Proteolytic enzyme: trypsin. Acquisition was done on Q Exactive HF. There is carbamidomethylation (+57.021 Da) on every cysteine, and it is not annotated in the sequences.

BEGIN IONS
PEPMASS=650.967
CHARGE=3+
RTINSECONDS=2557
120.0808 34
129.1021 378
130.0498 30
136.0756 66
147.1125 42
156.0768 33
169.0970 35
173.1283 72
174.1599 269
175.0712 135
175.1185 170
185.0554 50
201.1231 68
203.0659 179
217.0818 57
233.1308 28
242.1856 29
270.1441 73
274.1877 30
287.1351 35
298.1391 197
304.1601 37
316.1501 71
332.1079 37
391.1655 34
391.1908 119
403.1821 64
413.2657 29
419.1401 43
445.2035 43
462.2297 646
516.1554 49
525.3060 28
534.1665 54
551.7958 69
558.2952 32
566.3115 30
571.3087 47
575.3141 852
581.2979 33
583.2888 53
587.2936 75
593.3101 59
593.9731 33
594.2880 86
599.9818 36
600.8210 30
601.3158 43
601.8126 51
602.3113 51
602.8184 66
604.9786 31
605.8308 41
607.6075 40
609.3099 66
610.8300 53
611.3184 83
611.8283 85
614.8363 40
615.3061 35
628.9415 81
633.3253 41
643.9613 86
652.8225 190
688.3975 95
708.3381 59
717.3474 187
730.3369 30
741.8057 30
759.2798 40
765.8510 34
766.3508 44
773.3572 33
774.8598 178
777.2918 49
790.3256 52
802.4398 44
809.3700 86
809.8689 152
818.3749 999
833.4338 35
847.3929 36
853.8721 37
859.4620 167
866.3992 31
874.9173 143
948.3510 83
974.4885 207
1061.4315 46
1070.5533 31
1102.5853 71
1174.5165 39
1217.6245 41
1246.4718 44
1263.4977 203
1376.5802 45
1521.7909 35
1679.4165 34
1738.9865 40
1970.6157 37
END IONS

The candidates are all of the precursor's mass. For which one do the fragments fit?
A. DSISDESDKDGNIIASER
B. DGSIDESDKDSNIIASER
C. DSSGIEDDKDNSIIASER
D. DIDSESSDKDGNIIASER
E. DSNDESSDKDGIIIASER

It's A: DSISDESDKDGNIIASER. Ion matches (b and y): 22 for A, 9 for B, 10 for C, 16 for D and 10 for E.

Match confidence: very strong, 99%
Fragment ions: internal SI-28 (173.1283), a2 (175.0712), y1 (175.1185), b2-18 (185.0554), internal SI (201.1231), b2 (203.0659), internal ES (217.0818), y2-17 (287.1351), b3-18 (298.1391), y2 (304.1601), b3 (316.1501), internal SDE (332.1079), y3 (391.1908), b4 (403.1821), internal SDES (419.1401), y4-17 (445.2035), y4 (462.2297), y10^2 (551.7958), y5 (575.3141), y11^2 (609.3099), y12^2 (652.8225), y6 (688.3975), y13-18^2 (708.3381), y13^2 (717.3474), y14-18^2 (765.8510), y14-17^2 (766.3508), y14^2 (774.8598), y7 (802.4398), y15-18^2 (809.3700), y15-17^2 (809.8689), y15^2 (818.3749), y8 (859.4620), y16-17^2 (866.3992), y16^2 (874.9173), y9 (974.4885), y10 (1102.5853), b12-17 (1246.4718), b12 (1263.4977), b13 (1376.5802)